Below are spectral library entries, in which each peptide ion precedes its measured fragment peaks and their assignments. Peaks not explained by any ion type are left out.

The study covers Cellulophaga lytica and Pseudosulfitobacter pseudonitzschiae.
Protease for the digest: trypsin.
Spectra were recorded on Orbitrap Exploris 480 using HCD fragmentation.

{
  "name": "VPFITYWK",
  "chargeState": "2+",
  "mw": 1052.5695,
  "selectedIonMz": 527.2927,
  "m_z": [120.081,129.102,130.086,136.076,147.113,159.092,169.134,197.129,217.134,233.165,245.129,261.161,315.183,316.166,333.192,344.198,350.152,358.213,360.192,362.207,378.204,451.196,459.258,477.758,496.254,525.272,597.304,622.327,710.387,808.402,857.456,954.509],
  "ab": [8,14,5,4,10,8,13,11,27,4,24,2,2,2,17,6,2,7,3,3,2,2,4,100,13,2,30,5,49,3,64,24],
  "label": ["imm F","y1-H2O+","y1-NH3+","imm Y","y1+","imm W","a2+","b2+","internal PF-CO","internal FI-CO","internal PF","internal FI","y2-H2O+","y2-NH3+","y2+","b3+","internal YW","internal PFI","internal ITY-H2O","internal FIT","internal ITY","internal TYW","internal PFIT","y7++","y3+","internal FITY","y4+","internal PFITY","y5+","internal PFITYW","y6+","y7+"]
}
Confidence: 99%